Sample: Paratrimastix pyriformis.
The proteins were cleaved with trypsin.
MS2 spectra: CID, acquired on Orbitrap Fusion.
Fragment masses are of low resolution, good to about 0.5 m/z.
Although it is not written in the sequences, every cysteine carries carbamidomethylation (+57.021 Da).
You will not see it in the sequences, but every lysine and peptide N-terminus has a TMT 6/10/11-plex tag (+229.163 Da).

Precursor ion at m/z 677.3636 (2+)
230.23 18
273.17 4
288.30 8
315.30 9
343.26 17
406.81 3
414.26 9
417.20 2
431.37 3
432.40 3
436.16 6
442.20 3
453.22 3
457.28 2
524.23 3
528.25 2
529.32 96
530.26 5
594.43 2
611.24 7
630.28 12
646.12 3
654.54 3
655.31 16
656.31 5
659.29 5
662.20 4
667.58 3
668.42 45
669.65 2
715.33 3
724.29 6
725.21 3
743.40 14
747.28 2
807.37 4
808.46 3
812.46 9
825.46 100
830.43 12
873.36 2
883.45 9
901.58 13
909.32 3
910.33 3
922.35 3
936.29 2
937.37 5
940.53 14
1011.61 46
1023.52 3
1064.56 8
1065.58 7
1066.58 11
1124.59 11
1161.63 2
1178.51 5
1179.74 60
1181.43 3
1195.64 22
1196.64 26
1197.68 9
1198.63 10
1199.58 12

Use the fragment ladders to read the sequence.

Taking the precursor at m/z 677.3636 with its charge of 2+, we get a neutral mass of 1352.713 Da.

For the y series, read from the C-terminus and start from water plus a proton (19.018):
y(n) 453.22: +434.20 = a stretch that the mass alone does not identify
y(n) 524.23: +71.01 = A
y(n) 611.24: +87.01 = S
y(n) 724.29: +113.05 = L/I
y(n) 825.46: +101.17 = T
y(n) 940.53: +115.07 = D
y(n) 1011.61: +71.08 = A
Beyond the last y ion, up to the whole peptide (MH+): 342.11 = L/I with the terminal +229.16

b ladder as read from the N-terminus, with a proton (1.007) as the base:
b1 343.26: +342.25 = L/I with the terminal +229.16
b2 414.26: +71.00 = A
b3 529.32: +115.06 = D
b4 630.28: +100.96 = T
b5 743.40: +113.12 = L/I
b6 830.43: +87.03 = S
b7 901.58: +71.15 = A
b8 1064.56: +162.98 = Y
b9 1179.74: +115.18 = D
Subtracting water and the last b ion from MH+: 155.97 = R

It matches IADTLSAYDR, which is 1352.714 Da by calculation. The steps do not tell L from I, so the letters chosen there are not shown by the ladders.

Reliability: very high, 99%
Peaks accounted for: 825.46 y7, 529.32 b3, 1179.74 b9, 1011.61 y9, 668.42 precursor-H2O++, 343.26 b1, 743.40 b5, 940.53 y8, 901.58 b7, 630.28 b4, 830.43 b6, 315.30 a1, 883.45 b7-H2O, 812.46 b6-H2O, 414.26 b2, 1064.56 b8, 611.24 y5, 1065.58 b8 13C, 436.16 y3-NH3, 724.29 y6, 530.26 b3 13C, 807.37 y7-H2O, 273.17 y2-NH3, 725.21 y6 13C, 524.23 y4, 922.35 y8-H2O, 453.22 y3, 1161.63 b9-H2O